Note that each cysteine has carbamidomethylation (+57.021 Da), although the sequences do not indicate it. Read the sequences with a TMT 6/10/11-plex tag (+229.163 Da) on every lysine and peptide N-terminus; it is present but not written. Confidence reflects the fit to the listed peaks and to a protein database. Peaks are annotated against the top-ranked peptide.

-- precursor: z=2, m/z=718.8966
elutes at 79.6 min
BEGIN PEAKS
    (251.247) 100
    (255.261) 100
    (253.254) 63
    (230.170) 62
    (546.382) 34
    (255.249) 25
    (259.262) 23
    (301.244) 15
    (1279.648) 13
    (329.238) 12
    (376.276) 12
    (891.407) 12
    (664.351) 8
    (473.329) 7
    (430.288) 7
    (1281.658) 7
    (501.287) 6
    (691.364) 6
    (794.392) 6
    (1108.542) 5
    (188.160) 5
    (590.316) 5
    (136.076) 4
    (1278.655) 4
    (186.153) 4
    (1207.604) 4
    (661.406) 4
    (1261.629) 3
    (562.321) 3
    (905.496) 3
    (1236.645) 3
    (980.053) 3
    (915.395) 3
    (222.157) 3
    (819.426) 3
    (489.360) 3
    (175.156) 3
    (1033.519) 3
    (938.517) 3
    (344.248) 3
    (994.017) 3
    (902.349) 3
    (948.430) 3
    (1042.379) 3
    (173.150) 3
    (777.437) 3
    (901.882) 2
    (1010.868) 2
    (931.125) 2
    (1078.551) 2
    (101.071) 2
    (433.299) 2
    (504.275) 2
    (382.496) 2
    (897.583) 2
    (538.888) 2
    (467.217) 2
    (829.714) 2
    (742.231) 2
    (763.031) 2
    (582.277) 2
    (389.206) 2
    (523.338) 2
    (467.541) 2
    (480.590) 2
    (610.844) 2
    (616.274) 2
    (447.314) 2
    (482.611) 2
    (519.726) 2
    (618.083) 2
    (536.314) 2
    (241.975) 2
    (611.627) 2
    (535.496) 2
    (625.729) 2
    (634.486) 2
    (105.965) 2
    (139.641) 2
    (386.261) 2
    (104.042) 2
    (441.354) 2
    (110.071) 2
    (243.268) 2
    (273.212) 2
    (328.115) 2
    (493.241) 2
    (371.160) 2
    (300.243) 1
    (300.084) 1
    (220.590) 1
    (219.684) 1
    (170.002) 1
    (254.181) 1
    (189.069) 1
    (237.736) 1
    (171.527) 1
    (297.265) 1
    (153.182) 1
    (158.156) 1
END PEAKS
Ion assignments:
- 230.170: whole tag
- 301.244: a1
- 329.238: b1
- 376.276: y1
- 430.288: b2
- 489.360: y2
- 546.382: y3
- 562.321: a3
- 590.316: b3
- 661.406: y4
- 891.407: b6
- 948.430: b7
- 1108.542: y8
Likeliest peptide: VTCEGN[+0.9840]GLK
Posterior probability: 0.99
Alternative assignments: none in contention
Mods: deamidation on N6
Chemical formula: C55[13C]8H107N13[15N]2O20S
Matched intensity: 25%
Protein match: Calponin-homology (CH) domain-containing protein (MGAL_10B092334B, A0A8B6CEG0)
Species: Mytilus galloprovincialis
Measured neutral mass: 1435.779 Da
Stretches of unproven order: E4-G5

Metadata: The sample was sourced from Mytilus galloprovincialis. Experimental condition: run type: fraction series; material: hemocytes; tmt mix: 5 control and 5 Vibrio splendidus infected pools; fraction: high pH fraction 4. Proteins were subjected to digestion with trypsin. Spectra were acquired on LTQ Orbitrap Elite.